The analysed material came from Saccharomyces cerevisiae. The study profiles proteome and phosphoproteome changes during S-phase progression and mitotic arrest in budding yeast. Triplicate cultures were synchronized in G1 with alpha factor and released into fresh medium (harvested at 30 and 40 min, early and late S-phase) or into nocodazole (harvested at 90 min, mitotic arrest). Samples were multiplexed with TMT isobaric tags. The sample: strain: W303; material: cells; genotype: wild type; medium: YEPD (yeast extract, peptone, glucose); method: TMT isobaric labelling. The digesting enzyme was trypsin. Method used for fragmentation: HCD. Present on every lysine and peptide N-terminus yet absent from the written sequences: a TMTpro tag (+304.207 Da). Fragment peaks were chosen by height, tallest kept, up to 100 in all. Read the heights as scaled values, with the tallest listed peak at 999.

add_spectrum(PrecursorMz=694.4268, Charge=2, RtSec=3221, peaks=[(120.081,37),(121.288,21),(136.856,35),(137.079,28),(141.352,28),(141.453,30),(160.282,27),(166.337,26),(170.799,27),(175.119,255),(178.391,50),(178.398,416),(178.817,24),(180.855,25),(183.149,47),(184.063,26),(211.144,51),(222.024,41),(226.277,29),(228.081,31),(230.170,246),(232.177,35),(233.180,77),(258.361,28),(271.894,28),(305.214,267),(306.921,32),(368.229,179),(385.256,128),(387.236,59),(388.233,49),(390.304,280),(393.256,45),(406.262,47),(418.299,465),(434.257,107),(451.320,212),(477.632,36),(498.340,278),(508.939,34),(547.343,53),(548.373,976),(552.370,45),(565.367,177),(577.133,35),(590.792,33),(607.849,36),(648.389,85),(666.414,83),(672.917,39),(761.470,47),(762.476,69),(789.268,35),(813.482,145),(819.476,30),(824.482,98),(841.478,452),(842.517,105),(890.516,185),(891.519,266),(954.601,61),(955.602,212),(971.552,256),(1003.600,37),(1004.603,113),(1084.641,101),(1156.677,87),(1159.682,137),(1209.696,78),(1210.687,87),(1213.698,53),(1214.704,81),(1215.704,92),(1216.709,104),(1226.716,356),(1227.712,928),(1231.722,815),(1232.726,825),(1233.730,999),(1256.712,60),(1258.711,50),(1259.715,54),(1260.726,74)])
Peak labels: y_1 (175.119) | y_3 (385.256) | y_4 (498.340) | y_8 (954.601) | b_1 (434.257) | b_2 (547.343) | b_3 (648.389) | b_4 (761.470) | b_5 (890.516) | b_6 (1003.600) | y_3-17 (368.229) | y_7-17 (824.482) | a_1 (406.262) | intact tag (305.214)
Best hit: ELTIEIPLR, 90%
Formula: C57[13C]7H111N13[15N]2O18
Monoisotopic mass: 1386.8407 Da
Error: -1.2 ppm
Matched intensity: 15%
Bond coverage: 7 of 8
Measured neutral mass: 1386.839 Da